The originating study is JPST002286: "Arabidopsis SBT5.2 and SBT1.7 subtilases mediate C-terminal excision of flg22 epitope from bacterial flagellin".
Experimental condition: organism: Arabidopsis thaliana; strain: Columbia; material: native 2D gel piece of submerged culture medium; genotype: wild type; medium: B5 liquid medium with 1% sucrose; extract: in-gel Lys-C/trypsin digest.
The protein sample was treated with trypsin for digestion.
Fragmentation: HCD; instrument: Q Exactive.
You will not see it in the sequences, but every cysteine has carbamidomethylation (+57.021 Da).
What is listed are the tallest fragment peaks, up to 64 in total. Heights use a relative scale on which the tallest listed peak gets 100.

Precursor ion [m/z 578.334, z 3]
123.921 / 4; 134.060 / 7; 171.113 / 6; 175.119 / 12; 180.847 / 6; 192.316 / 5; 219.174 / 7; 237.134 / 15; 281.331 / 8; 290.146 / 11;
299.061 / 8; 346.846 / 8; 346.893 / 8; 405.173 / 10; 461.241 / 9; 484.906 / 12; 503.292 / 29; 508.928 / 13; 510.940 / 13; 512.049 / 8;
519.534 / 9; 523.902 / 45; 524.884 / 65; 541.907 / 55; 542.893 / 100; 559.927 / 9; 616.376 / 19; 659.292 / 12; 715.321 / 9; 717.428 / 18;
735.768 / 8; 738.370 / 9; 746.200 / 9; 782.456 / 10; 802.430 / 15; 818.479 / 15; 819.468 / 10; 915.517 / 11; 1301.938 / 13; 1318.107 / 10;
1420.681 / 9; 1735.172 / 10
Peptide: TPVYLLDITTLSQLR, 99%
Formula: C79H133N19O24
Monoisotopic mass: 1731.9771 Da
Cleavages seen: 7 of 14
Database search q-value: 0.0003
Precursor neutral mass: 1731.980 Da
Stretches of unproven order: T1-Y4, L5-D7, S12-L14
Interpreted peaks:
  175.119 y(1)
  503.292 y(4)
  616.376 y(5)
  717.428 y(6)
  818.479 y(7)
  461.241 b(4)
  802.430 b(7)
  915.517 b(8)
  171.113 a(2)